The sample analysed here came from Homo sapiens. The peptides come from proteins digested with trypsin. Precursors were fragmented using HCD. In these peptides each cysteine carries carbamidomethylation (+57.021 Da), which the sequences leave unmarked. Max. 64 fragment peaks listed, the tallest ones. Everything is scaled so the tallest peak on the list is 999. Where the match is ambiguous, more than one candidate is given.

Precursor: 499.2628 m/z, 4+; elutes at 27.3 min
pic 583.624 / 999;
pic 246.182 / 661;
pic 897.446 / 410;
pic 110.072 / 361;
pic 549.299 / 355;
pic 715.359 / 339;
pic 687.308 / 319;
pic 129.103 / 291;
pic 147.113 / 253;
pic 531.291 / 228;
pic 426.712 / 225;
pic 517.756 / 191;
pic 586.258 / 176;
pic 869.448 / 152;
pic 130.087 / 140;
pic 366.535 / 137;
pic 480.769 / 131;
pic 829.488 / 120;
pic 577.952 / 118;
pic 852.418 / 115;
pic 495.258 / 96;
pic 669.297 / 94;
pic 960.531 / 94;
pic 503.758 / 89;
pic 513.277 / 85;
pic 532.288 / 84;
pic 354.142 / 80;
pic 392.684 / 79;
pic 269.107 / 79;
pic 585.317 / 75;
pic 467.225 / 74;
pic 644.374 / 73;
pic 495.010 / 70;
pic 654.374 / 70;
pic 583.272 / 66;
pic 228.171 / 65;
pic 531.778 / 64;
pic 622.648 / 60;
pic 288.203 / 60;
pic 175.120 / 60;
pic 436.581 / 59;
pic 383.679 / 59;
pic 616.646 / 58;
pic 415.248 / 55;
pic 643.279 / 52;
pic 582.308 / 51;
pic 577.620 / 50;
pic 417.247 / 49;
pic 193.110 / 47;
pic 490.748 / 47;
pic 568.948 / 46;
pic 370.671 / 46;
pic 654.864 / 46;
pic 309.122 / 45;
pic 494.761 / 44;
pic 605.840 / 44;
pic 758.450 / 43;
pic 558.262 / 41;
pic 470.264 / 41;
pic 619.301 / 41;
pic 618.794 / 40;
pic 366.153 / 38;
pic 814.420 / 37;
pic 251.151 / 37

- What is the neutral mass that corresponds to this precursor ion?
  1993.022 Da, which is the difference m/z − 1.00728 multiplied by 4.

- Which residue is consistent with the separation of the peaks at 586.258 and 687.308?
  The step is 101.050; threonine (T) has residue mass 101.048 and matches it.

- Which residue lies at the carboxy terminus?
  Residue: lysine (K).

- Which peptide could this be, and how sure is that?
  NERGETPLHMAAIRGDVK
Match confidence: 99%

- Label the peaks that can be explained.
  Imm-H	110.072
y1-18	129.103
y1-17	130.087
y1	147.113
y2-18	228.171
y2	246.182
internal-LH	251.151
internal-HM	269.107
y10(3+)	366.535
b7-18(2+)	383.679
b7(2+)	392.684
y8(2+)	415.248
y12(3+)	436.581
y13(3+)	470.264
y9(2+)	480.769
parent-18(4+)	494.761
parent-17(4+)	495.010
parent-17(4+) 13C	495.258
y14(3+)	513.277
b9(2+)	517.756
y15(3+)	532.288
y10(2+)	549.299
a5	558.262
b10(2+)	583.272
b16(3+)	583.624
b5	586.258
y11(2+)	605.840
b17(3+)	616.646
b11(2+)	618.794
b11(2+) 13C	619.301
y12(2+)	654.374
b6-18	669.297
b6	687.308
y7	758.450
y8	829.488
a8	869.448
b8	897.446
y9	960.531

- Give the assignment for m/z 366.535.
  Assignment for m/z 366.535: y10(3+), i.e. the last 10 residues (HMAAIRGDVK), charge 3+.

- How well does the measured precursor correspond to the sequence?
  A theoretical m/z of 499.2614 puts the error at +2.9 ppm.